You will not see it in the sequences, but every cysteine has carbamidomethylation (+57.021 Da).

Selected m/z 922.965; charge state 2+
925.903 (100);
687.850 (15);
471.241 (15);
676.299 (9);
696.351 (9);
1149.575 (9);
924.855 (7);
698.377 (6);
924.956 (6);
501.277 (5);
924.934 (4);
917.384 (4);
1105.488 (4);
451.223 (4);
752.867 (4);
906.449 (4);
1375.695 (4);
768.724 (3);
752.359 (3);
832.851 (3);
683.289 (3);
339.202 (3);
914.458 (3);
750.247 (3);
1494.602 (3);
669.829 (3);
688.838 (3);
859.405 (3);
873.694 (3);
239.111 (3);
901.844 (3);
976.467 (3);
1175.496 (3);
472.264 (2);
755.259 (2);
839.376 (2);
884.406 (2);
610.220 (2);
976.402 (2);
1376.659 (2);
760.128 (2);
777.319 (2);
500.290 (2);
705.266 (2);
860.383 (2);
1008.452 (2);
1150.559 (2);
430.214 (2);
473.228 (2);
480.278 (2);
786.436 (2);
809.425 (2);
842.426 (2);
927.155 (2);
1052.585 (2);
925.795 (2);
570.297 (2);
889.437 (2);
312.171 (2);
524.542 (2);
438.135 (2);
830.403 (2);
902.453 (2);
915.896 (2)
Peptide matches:
  VEIEPQPQPEPTPVRE: 60%
Peak annotations:
m/z 471.241: b4
m/z 687.850: y12 2+
m/z 696.351: b6
m/z 698.377: y6
m/z 914.458: parent-NH3 2+
m/z 1149.575: y10

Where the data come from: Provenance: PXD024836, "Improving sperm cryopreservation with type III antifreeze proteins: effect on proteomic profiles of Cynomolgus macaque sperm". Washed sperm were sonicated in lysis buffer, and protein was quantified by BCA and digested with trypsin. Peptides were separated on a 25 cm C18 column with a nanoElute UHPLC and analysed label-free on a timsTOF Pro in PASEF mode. Sample conditions: organism: Macaca fascicularis; material: sperm. Digestion enzyme: trypsin. Tandem mass spectra were obtained on timsTOF Pro.